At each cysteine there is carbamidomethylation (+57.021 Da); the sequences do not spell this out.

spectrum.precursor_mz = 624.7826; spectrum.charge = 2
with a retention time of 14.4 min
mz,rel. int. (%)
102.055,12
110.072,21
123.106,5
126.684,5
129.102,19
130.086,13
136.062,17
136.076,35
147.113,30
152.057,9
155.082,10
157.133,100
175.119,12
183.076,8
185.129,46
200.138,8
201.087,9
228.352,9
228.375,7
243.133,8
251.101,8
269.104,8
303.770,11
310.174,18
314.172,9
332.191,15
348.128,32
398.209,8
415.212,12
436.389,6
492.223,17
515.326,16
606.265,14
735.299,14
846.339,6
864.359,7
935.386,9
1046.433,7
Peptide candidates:
1. ALEAEENCGQK, probability 99%
Mods: only the fixed ones
Elemental formula: C49H81N15O21S
Monoisotopic mass: 1247.5452 Da
Precursor error: +4.3 ppm
Matched intensity: 57%
Source protein: Oxygen-dependent coproporphyrinogen-III oxidase (Coprox, Q9V3D2)
Species: Drosophila melanogaster
Neutral mass: 1247.551 Da
Order not shown by the fragments: A1-L2, G9-Q10
Fragment assignments:
mz,ion
102.055,imm E
129.102,y1-H2O
130.086,y1-NH3
147.113,y1
157.133,a2
183.076,int(EA-H2O)
185.129,b2
201.087,int(EA)
243.133,int(LE)
314.172,b3
332.191,y3
492.223,y4
606.265,y5
735.299,y6
846.339,y7-H2O
864.359,y7
935.386,y8
1046.433,y9-H2O

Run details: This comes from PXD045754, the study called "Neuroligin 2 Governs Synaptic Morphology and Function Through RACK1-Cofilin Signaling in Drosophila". organism=Drosophila melanogaster. Digestion of the proteins employed trypsin. The instrument was Q Exactive, and the fragmentation method was HCD.